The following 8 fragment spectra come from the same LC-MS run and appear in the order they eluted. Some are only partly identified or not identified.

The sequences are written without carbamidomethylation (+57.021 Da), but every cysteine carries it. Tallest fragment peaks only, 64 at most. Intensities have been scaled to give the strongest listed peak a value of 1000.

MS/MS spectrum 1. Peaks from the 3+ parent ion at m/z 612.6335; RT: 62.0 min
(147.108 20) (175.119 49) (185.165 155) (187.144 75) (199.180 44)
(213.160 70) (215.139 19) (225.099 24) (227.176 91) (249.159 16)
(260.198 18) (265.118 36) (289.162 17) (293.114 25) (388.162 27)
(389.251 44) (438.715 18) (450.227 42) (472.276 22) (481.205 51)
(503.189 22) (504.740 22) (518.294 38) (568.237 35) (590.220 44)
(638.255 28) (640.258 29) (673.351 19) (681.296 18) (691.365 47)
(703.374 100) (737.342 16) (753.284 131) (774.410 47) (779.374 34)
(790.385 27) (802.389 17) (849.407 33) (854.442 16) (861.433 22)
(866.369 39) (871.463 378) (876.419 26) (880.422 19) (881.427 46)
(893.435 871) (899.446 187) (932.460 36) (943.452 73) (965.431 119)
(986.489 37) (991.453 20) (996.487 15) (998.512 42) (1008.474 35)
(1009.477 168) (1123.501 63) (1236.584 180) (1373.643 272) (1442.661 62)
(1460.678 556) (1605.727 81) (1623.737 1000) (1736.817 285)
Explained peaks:
y1	175.119
y3	389.251
y4	518.294
y6	703.374
y7	774.410
y8	871.463
y9	1008.474
y9++	504.740
y10	1123.501
y11	1236.584
y12	1373.643
y13	1460.678
y14	1623.737
y15	1736.817
b2	213.160
b8	965.431
y8-NH3	854.442
y9-NH3	991.453
y13-H2O	1442.661
y14-H2O	1605.727
a2	185.165
int IT-CO	187.144
int IT	215.139
int SH	225.099
int YSH	388.162
int HLDD[Cation:Na]	503.189
Proposed sequence: VLYSHLDDPAGQEITR, carrying a sodium ion in place of a proton (+21.982 Da) at an undetermined site
Estimated probability: 90%

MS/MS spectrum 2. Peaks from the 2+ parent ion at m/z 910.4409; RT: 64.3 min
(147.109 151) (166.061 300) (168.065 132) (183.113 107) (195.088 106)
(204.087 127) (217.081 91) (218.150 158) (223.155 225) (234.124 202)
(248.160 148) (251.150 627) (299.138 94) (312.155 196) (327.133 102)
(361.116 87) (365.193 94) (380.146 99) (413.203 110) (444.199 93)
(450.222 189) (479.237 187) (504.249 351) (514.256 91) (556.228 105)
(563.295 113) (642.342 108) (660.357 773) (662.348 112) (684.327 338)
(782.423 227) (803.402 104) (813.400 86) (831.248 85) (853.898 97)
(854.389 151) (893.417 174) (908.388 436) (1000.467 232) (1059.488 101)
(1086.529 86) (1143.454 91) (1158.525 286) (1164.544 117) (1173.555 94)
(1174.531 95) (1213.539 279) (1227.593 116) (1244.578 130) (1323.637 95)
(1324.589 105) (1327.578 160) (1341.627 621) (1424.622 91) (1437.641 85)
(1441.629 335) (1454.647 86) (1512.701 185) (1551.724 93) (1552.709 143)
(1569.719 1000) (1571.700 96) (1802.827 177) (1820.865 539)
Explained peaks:
y2	218.150
y8	662.348
y11	1059.488
y12	1173.555
y13	1244.578
y14	1341.627
y16	1512.701
y17	1569.719
y18++	853.898
b2	251.150
b4	365.193
b5	479.237
b11	1158.525
y14-H2O	1323.637
y14-NH3	1324.589
y17-H2O	1551.724
y17-NH3	1552.709
a2	223.155
Proposed sequence: LHGGNPANFLDVGGGSSAK with a sodium ion in place of a proton (+21.982 Da); the site is not settled
Estimated probability: 90%

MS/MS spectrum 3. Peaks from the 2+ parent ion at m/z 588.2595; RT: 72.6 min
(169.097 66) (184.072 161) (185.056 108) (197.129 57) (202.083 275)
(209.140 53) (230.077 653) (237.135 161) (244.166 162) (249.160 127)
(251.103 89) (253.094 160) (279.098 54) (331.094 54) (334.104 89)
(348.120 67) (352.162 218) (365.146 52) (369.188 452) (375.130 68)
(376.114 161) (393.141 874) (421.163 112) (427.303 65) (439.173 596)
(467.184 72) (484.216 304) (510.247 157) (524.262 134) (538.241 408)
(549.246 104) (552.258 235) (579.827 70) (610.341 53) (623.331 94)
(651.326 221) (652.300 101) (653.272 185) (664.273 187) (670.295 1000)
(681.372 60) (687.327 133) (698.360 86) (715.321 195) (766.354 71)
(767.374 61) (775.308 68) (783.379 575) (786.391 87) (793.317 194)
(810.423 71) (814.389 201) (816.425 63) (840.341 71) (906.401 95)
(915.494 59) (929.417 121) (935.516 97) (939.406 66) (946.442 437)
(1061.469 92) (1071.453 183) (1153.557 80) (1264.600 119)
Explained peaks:
y3	369.188
y4	484.216
y5	670.295
y6	783.379
y7	946.442
y8	1061.469
b2	230.077
b3	393.141
y3-NH3	352.162
y4-NH3	467.184
y5-NH3	653.272
y6-NH3	766.354
y7-NH3	929.417
b3-H2O	375.130
b3-NH3	376.114
a2	202.083
a3	365.146
int HV-CO	209.140
int HV	237.135
int DY-CO	251.103
int DH	253.094
int DY	279.098
int WDH	439.173
int WDHV	538.241
int IWDH	552.258
Proposed sequence: NDYIWDHVN
Estimated probability: 99%

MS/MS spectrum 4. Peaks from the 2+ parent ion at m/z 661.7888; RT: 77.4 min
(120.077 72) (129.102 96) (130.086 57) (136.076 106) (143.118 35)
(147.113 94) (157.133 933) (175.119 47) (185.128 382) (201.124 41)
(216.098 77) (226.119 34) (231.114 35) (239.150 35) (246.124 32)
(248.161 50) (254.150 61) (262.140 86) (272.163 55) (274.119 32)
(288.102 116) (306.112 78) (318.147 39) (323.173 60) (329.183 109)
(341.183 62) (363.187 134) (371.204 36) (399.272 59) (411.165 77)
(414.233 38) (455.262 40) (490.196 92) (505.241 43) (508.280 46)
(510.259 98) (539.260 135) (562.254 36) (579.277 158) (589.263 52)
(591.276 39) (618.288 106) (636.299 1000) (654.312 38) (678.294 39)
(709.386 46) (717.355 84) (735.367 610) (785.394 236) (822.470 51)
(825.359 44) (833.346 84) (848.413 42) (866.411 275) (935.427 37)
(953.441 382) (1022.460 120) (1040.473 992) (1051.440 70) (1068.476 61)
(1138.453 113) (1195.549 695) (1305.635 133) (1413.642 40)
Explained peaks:
y1	147.113
y2	262.140
y3	363.187
y4	510.259
y7	833.346
y10	1138.453
b2	185.128
b3	272.163
y1-H2O	129.102
y1-NH3	130.086
y5-H3PO4	579.277
y6-H3PO4	636.299
y7-H3PO4	735.367
y8-H3PO4	866.411
y9-H3PO4	953.441
y10-H3PO4	1040.473
b3-H2O	254.150
b4-H2O	341.183
a2	157.133
int IS	201.124
int MV	231.114
int SSM-H2O	288.102
int SSM	306.112
int SMV	318.147
Proposed sequence: AISSMVGS[Phospho]FTDK
Estimated probability: 98%

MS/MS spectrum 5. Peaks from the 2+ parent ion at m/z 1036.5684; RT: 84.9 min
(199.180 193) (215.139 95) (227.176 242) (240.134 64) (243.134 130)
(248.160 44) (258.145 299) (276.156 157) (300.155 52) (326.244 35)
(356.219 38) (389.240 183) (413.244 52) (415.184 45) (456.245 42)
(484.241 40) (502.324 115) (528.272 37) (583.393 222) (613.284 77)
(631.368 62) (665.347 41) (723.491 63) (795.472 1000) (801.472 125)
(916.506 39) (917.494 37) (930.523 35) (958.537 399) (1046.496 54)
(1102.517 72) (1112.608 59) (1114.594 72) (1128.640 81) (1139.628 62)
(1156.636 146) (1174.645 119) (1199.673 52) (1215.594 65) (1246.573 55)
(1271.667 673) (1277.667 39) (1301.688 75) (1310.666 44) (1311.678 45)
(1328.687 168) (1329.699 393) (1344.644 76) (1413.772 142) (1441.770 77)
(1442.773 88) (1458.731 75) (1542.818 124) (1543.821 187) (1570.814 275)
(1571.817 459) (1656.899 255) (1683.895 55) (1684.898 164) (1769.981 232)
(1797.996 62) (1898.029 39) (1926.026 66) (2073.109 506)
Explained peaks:
y2	276.156
y3	389.240
y4	502.324
y5	631.368
y7	801.472
y8	916.506
y10	1114.594
y11	1277.667
b2	227.176
b3	326.244
b5	583.393
b7	795.472
b8	958.537
b10	1156.636
b11	1271.667
b12	1328.687
b13	1441.770
b14	1570.814
b15	1683.895
b17	1926.026
y2-H2O	258.145
b12-H2O	1310.666
a2	199.180
a10	1128.640
a13	1413.772
a14	1542.818
a17	1898.029
int IE-CO	215.139
int IE	243.134
int GIE	300.155
int IEL	356.219
int N[Deamidated]GIE	415.184
int PTN[Deamidated]GI	484.241
int PTN[Deamidated]GIE	613.284
b12-H2O 13C	1311.678
b13 13C	1442.773
a14 13C	1543.821
b14 13C	1571.817
Proposed sequence: ILVTRPDYPTN[Deamidated]GIELLEK
Estimated probability: 99%

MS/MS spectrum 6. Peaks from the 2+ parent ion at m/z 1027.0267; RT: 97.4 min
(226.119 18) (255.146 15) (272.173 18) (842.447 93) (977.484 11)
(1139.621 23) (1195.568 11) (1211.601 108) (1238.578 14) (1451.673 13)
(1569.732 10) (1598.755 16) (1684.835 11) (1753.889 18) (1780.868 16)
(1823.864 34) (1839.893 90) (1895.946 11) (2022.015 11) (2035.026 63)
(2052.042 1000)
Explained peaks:
y2	272.173
y7	842.447
y16++	977.484
b10	1211.601
y2-NH3	255.146
y10-NH3	1238.578
y12-NH3	1451.673
y13-NH3	1598.755
y15-NH3	1823.864
Proposed sequence: VLPQFNVYLDSLQQNPR and a sodium ion in place of a proton (+21.982 Da), position not fixed by the fragments
Estimated probability: 40%

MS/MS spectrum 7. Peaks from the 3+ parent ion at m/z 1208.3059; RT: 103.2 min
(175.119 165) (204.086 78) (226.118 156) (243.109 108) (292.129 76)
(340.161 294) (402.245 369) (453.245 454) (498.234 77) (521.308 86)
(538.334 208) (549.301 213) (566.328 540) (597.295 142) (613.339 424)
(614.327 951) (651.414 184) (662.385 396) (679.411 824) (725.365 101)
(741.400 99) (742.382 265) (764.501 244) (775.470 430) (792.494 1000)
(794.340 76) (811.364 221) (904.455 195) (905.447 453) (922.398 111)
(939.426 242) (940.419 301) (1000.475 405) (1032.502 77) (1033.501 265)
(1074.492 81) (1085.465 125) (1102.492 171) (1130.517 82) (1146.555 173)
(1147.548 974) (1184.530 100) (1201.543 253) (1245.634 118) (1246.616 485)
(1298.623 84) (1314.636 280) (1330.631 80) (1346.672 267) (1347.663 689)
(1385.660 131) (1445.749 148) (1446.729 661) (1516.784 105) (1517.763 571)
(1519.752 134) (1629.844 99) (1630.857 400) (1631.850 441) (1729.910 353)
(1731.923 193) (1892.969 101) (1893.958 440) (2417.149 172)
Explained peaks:
y1	175.119
y3	402.245
y5	614.327
y6	742.382
y7	905.447
y8	1033.501
y9	1147.548
y10	1246.616
y11	1347.663
y12	1446.729
y13	1517.763
y14	1630.857
y15	1729.910
y16	1892.969
b4	453.245
b5	566.328
b6	679.411
b7	792.494
b17	1893.958
y5-NH3	597.295
y6-NH3	725.365
y9-NH3	1130.517
y11-NH3	1330.631
b5-NH3	549.301
b6-NH3	662.385
b7-NH3	775.470
a5	538.334
a6	651.414
a7	764.501
int PQ	226.118
int QN	243.109
int QY	292.129
int PQN	340.161
y14 13C	1631.850
Proposed sequence: LPQNLLLPQGSQQGQQYVLAVTVNQYQPN[Deamidated]QVR
Estimated probability: 95%

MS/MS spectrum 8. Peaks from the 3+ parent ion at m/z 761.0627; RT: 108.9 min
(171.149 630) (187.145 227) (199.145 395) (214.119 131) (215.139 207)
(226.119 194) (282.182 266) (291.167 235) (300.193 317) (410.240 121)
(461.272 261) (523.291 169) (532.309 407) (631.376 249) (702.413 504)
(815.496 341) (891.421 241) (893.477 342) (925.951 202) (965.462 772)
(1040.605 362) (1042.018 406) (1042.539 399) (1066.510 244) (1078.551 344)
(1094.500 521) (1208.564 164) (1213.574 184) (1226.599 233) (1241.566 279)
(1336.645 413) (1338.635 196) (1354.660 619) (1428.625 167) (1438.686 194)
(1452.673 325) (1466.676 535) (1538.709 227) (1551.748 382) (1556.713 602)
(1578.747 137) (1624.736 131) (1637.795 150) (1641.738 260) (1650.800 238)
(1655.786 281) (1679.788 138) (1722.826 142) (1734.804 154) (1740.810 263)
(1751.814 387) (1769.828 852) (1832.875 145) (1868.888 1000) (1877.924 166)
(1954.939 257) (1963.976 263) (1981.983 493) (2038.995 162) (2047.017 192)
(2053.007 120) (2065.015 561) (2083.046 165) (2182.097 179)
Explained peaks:
y3	291.167
y5	461.272
y6	532.309
y7	631.376
y8	702.413
y9	815.496
y11	1040.605
y13	1354.660
y15	1556.713
y16	1655.786
y17	1769.828
y18	1868.888
y19	1981.983
y20	2083.046
y20++	1042.018
y21	2182.097
b2	199.145
b3	300.193
b10	1094.500
b11	1241.566
b12	1338.635
b13	1466.676
b15	1650.800
b18	1877.924
y13-H2O	1336.645
y14-NH3	1452.673
y15-H2O	1538.709
y16-H2O	1637.795
y17-H2O	1751.814
y18-H2O++	925.951
y19-H2O	1963.976
y20-H2O	2065.015
b3-H2O	282.182
a2	171.149
a10	1066.510
a11	1213.574
a13	1438.686
int TL-CO	187.145
int VN	214.119
int TL	215.139
int PQ	226.119
int PQIA	410.240
Proposed sequence: VVTLVNVSDEFPQIAVAGLGSK with a calcium ion in place of two protons (+37.947 Da); the site is not settled
Estimated probability: 90%

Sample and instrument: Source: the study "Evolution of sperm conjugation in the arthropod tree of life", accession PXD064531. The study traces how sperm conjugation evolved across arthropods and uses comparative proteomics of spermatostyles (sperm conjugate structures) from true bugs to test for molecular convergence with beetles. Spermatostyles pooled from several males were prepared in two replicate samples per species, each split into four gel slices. Recorded for this sample: organism: Cuerna striata; material: spermatostyles (pooled from several males); extract: SDS-PAGE gel slice, in-gel tryptic digest; fraction: gel slice 2. Protein digestion was performed with trypsin. Spectra from Orbitrap Fusion Lumos.